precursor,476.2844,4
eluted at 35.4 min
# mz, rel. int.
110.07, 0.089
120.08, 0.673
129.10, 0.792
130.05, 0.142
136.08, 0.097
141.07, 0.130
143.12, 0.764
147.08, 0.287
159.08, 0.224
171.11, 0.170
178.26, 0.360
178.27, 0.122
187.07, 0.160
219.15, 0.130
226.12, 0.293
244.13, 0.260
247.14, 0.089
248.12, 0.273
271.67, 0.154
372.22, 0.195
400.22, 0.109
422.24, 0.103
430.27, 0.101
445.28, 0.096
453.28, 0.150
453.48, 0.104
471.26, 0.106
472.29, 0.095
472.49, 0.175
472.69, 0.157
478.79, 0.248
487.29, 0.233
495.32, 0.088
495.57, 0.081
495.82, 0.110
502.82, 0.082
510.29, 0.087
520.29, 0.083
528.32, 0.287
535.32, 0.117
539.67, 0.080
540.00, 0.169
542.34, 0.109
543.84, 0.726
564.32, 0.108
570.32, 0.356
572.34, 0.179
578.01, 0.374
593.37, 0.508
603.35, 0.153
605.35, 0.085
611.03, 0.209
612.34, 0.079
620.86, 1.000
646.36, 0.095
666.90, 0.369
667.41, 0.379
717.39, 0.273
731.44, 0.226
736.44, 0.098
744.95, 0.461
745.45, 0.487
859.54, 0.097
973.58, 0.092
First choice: AVDKGVFVLNKKNKLTQ
How sure: 99%
Modified residues: none | Calculated monoisotopic mass: 1901.1098 Da | Mass error: -0.7 ppm | Intensity explained: 58% | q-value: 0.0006 | Neutral mass: 1901.108 Da
Fragment ions: 120.08 = Imm-F; 130.05 = y1-17; 143.12 = a2; 147.08 = y1; 171.11 = b2; 219.15 = internal VF-28; 244.13 = internal DK; 247.14 = internal VF; 248.12 = y2; 400.22 = b8-17(2+); 430.27 = y7(2+); 471.26 = b5; 478.79 = y8-17(2+); 487.29 = y8(2+); 535.32 = y9-17(2+); 539.67 = y14(3+); 543.84 = y9(2+); 570.32 = b6; 578.01 = y15(3+); 593.37 = y10(2+); 603.35 = y5; 611.03 = y16(3+); 666.90 = y11(2+); 667.41 = y11(2+) isotope; 717.39 = b7; 731.44 = y6; 736.44 = y13-17(2+); 744.95 = y13(2+); 745.45 = y13(2+) isotope; 859.54 = y7; 973.58 = y8

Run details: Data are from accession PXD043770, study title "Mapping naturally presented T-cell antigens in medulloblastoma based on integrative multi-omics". The sample derives from Homo sapiens. The analysis was done without digesting the sample with a protease. Mass spectrometer: Orbitrap Fusion Lumos. Fragmentation method: HCD.